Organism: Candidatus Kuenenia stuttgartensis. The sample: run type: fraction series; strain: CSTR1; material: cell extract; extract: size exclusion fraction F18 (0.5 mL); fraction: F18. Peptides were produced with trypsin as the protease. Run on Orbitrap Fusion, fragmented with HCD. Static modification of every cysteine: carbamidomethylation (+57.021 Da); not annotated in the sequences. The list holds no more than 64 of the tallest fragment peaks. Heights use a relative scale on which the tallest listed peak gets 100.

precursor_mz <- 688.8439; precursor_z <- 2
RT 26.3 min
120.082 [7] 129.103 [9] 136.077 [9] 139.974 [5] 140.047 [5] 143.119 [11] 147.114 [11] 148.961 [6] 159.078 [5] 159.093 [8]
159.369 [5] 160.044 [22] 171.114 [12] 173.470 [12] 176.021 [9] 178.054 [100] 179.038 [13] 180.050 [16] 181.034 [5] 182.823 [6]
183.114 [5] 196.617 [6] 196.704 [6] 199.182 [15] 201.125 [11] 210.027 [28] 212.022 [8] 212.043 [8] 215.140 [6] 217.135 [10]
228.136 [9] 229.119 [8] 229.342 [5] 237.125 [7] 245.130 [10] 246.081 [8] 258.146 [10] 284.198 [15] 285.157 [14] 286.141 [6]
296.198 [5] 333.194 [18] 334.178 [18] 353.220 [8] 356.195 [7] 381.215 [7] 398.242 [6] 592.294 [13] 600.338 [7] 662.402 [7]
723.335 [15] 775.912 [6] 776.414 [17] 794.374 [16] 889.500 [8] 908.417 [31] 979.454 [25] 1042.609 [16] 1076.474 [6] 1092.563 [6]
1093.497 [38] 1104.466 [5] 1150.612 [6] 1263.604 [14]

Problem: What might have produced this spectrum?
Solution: IGINANAMCVWK
Posterior probability: 99%

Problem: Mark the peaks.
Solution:
129.103	y1-H2O
143.119	a2
147.114	y1
159.093	immonium W
171.114	b2
284.198	b3
285.157	int. GIN
333.194	y2
356.195	int. GINA
381.215	b4-NH3
398.242	b4
592.294	y4
723.335	y5
794.374	y6
908.417	y7
979.454	y8
1076.474	y9-NH3
1093.497	y9
1263.604	y11

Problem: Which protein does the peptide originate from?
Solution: siroheme decarboxylase (nirH/nirL, Q1PXI1, Kuenenia stuttgartiensis), residues 66 to 77.

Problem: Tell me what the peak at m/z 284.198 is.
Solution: m/z 284.198 is assigned as b3, that is, the first 3 residues (IGI), charge 1+.